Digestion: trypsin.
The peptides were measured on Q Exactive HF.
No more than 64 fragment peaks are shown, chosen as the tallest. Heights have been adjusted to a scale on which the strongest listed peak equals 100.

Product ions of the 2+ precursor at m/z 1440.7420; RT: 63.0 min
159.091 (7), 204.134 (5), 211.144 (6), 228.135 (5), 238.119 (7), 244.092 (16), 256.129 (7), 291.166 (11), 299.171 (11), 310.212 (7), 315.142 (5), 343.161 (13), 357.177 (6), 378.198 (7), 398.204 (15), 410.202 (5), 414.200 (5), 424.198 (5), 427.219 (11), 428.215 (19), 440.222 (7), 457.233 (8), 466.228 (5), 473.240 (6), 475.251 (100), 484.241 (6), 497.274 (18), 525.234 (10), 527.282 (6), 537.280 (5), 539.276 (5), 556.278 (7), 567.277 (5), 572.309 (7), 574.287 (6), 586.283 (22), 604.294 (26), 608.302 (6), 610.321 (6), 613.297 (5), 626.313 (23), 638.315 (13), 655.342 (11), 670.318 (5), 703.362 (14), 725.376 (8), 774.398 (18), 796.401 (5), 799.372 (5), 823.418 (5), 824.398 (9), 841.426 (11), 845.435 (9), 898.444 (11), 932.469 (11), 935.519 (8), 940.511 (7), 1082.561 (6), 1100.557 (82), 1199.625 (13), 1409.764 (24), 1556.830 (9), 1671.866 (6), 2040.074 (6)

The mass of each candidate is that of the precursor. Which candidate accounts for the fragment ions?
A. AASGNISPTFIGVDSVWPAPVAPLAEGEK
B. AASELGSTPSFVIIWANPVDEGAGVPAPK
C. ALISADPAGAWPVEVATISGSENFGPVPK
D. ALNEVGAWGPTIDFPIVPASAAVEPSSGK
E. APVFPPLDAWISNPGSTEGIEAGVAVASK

Option: D; peptide: ALNEVGAWGPTIDFPIVPASAAVEPSSGK.

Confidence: 0.99
Peak assignments: 204.134 -> y2; 291.166 -> y3; 378.198 -> y4; 475.251 -> y5; 604.294 -> y6; 703.362 -> y7; 774.398 -> y8; 845.435 -> y9; 932.469 -> y10; 1100.557 -> y12; 1199.625 -> y13; 1409.764 -> y15; 1556.830 -> y16; 1671.866 -> y17; 2040.074 -> y21; 299.171 -> b3; 428.215 -> b4; 527.282 -> b5; 655.342 -> b7; 841.426 -> b8; 898.444 -> b9; 586.283 -> y6-H2O; 410.202 -> b4-H2O; 567.277 -> b6-NH3; 638.315 -> b7-NH3; 824.398 -> b8-NH3; 211.144 -> internal PI; 228.135 -> internal LN; 238.119 -> internal GPT-H2O; 244.092 -> internal NE; 256.129 -> internal GPT; 310.212 -> internal PIV; 315.142 -> internal GAW; 343.161 -> internal NEV; 357.177 -> internal LNE; 398.204 -> internal PASAA; 427.219 -> internal PTID; 473.240 -> internal IDFP; 497.274 -> internal PASAAV; 574.287 -> internal PTIDF; 159.091 -> immonium W